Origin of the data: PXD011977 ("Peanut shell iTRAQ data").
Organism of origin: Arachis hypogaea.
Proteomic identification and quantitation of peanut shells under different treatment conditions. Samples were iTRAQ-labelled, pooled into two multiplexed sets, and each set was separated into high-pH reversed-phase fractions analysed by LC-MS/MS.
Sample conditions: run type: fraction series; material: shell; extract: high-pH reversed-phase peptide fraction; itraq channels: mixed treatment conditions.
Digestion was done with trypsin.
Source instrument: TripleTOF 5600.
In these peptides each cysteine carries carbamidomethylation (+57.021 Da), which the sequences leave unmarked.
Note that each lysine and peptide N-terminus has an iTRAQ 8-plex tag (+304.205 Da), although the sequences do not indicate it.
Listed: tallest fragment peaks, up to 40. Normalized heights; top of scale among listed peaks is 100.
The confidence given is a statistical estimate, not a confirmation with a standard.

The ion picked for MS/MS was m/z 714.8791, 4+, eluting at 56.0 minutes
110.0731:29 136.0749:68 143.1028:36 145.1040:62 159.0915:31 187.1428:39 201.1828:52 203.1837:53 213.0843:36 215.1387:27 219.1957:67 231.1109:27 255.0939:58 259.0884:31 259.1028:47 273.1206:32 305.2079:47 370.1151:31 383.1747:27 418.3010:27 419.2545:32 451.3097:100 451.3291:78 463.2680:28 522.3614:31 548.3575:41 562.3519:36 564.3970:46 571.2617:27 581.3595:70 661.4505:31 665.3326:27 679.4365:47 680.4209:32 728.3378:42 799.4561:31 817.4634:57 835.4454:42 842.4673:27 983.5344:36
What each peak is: 451.3097: y1 | 564.3970: y2 | 679.4365: y3 | 562.3519: b3 | 817.4634: b6-H2O | 136.0749: Y immonium
Suggested sequence: TGVATTFLTLQDTDVFYDLK [weak]